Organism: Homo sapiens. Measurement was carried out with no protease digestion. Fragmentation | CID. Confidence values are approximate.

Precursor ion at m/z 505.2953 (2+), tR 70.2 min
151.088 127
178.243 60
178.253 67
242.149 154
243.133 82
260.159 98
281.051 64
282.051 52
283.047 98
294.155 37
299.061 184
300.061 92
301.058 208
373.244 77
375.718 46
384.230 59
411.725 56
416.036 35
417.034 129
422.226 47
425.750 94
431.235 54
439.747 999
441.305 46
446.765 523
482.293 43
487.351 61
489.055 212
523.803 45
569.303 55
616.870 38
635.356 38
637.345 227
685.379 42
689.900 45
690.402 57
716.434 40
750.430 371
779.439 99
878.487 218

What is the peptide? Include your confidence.
- VGHPFVIQL (confidence 99%)

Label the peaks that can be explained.
b8^2 (439.747), b7 (750.430), b6 (637.345), b8 (878.487), y2-H2O (242.149), y2 (260.159), y2-NH3 (243.133), y3 (373.244), b8-NH3^2 (431.235), b7^2 (375.718), y6 (716.434), b3 (294.155)

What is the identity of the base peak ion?
Ion: b8^2. m/z: 439.747. Corresponds to the first 8 residues (VGHPFVIQ), charge 2+.

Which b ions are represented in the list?
b3, b6, b7 and b8.

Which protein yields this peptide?
Exportin-1 (XPO1, O14980), residues 702 to 710.

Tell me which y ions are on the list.
y2, y3 and y6.